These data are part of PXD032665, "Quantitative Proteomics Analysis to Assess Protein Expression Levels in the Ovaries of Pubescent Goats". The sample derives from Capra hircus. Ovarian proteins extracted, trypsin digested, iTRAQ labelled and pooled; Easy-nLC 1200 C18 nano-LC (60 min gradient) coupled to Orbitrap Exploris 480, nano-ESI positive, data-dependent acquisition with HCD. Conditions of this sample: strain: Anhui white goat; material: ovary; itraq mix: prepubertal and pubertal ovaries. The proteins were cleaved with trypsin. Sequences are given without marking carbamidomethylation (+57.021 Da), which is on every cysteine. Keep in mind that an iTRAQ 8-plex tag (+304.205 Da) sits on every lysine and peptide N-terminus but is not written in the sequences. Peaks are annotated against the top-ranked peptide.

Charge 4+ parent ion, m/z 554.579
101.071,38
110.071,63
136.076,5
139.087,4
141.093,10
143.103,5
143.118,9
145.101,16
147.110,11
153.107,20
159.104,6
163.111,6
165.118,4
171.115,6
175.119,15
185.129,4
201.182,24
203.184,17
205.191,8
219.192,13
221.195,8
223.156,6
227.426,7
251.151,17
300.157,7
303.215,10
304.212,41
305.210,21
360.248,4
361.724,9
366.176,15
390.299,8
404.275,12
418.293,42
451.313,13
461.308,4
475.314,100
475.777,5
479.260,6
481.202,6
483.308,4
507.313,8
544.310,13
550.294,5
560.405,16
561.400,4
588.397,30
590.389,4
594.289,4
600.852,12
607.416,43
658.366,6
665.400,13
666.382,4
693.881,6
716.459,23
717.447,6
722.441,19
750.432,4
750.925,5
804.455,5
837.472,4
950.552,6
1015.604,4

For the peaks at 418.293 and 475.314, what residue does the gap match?
For a gap of 57.021, the match is glycine (G), with residue mass 57.021.

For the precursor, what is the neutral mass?
The calculation (m/z − 1.00728) × 4 returns 2214.287 Da.

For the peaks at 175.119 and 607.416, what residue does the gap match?
Here the gap is 432.297, a match for lysine (K) with an iTRAQ 8-plex tag with its residue mass of 432.300.

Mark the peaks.
175.119: y1 +R, 607.416: y2 +K, 304.212: y2++, 722.441: y3 +N(+0.98), 361.724: y3++, 837.472: y4 +D, 950.552: y5 +L, 475.777: y5++, 544.310: y6++ +H, 600.852: y7++ +L, 658.366: y8++ +D, 693.881: y9++ +A, 750.432: y10++ +L, 418.293: b1 +L, 475.314: b2 +G, 588.397: b3 +I, 716.459: b4 +Q, 1015.604: b7 +LAD, 590.389: y2-NH3, 390.299: a1, 560.405: a3, 185.129: internal LA, 223.156: internal LH-CO, 251.151: internal LH, 366.176: internal DLH, 479.260: internal DLHL, 481.202: internal HLDN(+0.98), 101.071: imm Q, 110.071: imm H, 305.210: intact tag

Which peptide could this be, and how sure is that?
LGIQLADLHLDN(+0.98)KR
Reliability: high, 99%

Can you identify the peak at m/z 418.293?
That peak, m/z 418.293, is b1: the first residue (L), charge 1+.

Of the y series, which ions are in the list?
y1, y2, y3, y4, y5, y6, y7, y8, y9 and y10.

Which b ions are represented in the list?
b1, b2, b3, b4 and b7.